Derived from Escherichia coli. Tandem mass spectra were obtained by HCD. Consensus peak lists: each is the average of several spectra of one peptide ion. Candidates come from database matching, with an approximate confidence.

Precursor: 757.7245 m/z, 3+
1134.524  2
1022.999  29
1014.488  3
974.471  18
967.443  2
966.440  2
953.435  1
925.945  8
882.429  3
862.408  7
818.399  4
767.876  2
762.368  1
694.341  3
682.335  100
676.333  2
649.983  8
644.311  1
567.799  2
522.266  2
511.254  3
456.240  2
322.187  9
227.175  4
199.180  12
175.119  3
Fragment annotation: 175.119 -> y1, 322.187 -> y2, 522.266 -> y4, 966.440 -> y8, 1134.524 -> y10, 694.341 -> y12²⁺, 767.876 -> y13²⁺, 818.399 -> y14²⁺, 882.429 -> y15²⁺, 925.945 -> y16²⁺, 974.471 -> y17²⁺, 649.983 -> y17³⁺, 1022.999 -> y18²⁺, 682.335 -> y18³⁺, 227.175 -> b2, 1014.488 -> y18-NH3²⁺, 199.180 -> a2, 511.254 -> PPSQT internal, 967.443 -> y8 M+1
Candidate: LIPPSQTFPRPAPMSEAEFR
Match confidence: 0.99
Mods: none | Molecular formula: C103H159N27O29S | Theoretical neutral mass: 2270.1518 Da | Matched intensity: 93% | Backbone bonds with an ion: 12 of 19